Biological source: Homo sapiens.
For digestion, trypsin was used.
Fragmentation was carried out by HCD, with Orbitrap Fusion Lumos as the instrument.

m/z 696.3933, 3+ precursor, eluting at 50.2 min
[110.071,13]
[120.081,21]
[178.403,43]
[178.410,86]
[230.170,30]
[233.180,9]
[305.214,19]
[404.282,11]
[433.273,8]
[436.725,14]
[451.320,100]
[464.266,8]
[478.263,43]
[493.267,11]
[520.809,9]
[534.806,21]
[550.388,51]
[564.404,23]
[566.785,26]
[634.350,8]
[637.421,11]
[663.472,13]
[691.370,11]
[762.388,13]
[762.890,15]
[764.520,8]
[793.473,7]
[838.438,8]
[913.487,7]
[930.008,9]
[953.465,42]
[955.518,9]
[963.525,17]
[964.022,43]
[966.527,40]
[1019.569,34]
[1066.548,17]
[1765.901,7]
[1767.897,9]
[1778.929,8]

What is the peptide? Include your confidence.
(+304.21)-QNSGFDLQETLVK(+304.21)
Match confidence: confident

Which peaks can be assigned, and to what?
imm F 120.081, intact tag 305.214, b1 433.273, y1 451.320, y2 550.388, b3 634.350, y3 663.472, b4 691.370, y4 764.520, b5 838.438, b6 953.465, b7 1066.548

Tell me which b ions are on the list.
b1, b3, b4, b5, b6 and b7.

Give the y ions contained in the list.
y1, y2, y3 and y4.

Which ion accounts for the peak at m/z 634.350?
m/z 634.350 is identified as b3, representing the first 3 residues (QNS), charge 1+.

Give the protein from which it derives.
T-complex protein 1 subunit zeta (CCT6A, P40227), residues 453 to 465.